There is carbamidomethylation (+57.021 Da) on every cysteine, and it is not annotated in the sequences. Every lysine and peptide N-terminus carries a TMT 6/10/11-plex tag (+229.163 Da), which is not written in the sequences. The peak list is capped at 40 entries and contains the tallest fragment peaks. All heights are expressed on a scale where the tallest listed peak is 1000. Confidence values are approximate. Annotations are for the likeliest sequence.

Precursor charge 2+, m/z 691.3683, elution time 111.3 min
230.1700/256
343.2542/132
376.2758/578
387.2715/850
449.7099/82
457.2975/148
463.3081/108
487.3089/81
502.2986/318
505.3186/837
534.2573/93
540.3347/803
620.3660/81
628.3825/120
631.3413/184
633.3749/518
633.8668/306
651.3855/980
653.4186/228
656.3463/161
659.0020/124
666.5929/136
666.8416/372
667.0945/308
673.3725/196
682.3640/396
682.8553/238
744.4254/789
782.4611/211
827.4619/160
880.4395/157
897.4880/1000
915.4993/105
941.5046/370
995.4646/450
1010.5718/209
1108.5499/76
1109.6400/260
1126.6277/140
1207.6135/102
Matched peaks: 387.2715 is y3+ | 502.2986 is y4+ | 631.3413 is y5+ | 744.4254 is y6+ | 343.2542 is b1+ | 457.2975 is b2+ | 880.4395 is b5+ | 995.4646 is b6+ | 1108.5499 is b7+ | 1207.6135 is b8+ | 827.4619 is y7-H3PO4+ | 941.5046 is y8-H3PO4+ | 540.3347 is b3-H3PO4+ | 653.4186 is b4-H3PO4+ | 782.4611 is b5-H3PO4+ | 897.4880 is b6-H3PO4+ | 1010.5718 is b7-H3PO4+ | 1109.6400 is b8-H3PO4+ | 682.3640 is prec-H2O++ | 682.8553 is prec-NH3++ | 230.1700 is cleaved tag
Proposed peptide: INT(+79.97)IEDIVR
Estimated confidence: confident, 99%
Elemental formula: C54[13C]4H102N14[15N]O21P | Theoretical neutral mass: 1380.7217 Da | Error: +0.3 ppm | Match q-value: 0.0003 | Protein: NAD(+) kinase (PF3D7_0913300, Q8I319) | Location: 345-353 | Taxon: Plasmodium falciparum | Measured neutral mass: 1380.722 Da | Order not shown by the fragments: none

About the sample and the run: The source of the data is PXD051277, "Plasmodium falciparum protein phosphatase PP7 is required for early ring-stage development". The sample was sourced from Plasmodium falciparum 3D7. Recorded for this sample: strain: 3D7 DiCre PP7-HA:loxP; material: schizonts (saponin-lysed parasite pellet); medium: RPMI 1640 with Albumax II in human erythrocytes; extract: SMOAC phosphopeptide enrichment, basic reversed-phase fractionation; tmt channels: vehicle (DMSO) vs rapamycin-induced PP7 disruption, 5 each; fraction: fraction 4. The sample was digested using trypsin. The instrument in this experiment was Orbitrap Eclipse; ions were fragmented by CID.